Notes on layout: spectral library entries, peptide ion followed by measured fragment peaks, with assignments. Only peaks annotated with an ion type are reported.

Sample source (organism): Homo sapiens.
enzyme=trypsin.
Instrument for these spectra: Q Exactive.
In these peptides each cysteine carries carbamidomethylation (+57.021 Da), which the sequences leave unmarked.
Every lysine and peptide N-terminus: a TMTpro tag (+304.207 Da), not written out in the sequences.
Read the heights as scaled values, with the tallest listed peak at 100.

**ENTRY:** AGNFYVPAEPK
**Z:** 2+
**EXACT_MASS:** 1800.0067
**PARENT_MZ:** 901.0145
#m/z, intensidad (%), asignación
305.216, 5, intact tag
376.251, 7, b1
433.272, 3, b2
451.319, 6, y1
519.319, 2, a3
548.369, 62, y2
659.402, 4, y3-H2O
666.389, 5, a4
677.415, 5, y3
694.384, 21, b4
829.450, 7, a5
845.503, 100, y5
857.445, 45, b5
944.572, 16, y6
956.514, 100, b6
1253.648, 36, b9
Confidence: very high

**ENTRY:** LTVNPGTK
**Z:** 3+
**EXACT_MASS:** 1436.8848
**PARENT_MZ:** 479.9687
#m/z, intensidad (%), asignación
305.214, 28, intact tag
418.294, 32, b1
451.319, 56, y1
501.332, 23, b2-H2O
519.346, 100, b2
618.413, 42, b3
688.430, 37, y4-H2O
732.455, 84, b4
Confidence: very high

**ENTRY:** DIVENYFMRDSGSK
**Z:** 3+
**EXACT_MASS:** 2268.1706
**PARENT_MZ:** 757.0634
#m/z, intensidad (%), asignación
305.214, 33, intact tag
420.240, 100, b1
451.318, 66, y1
533.323, 35, b2
595.372, 16, y3
632.392, 36, b3
682.405, 67, y4
761.437, 51, b4
797.434, 26, y5
875.478, 57, b5
1038.542, 36, b6
Confidence: very high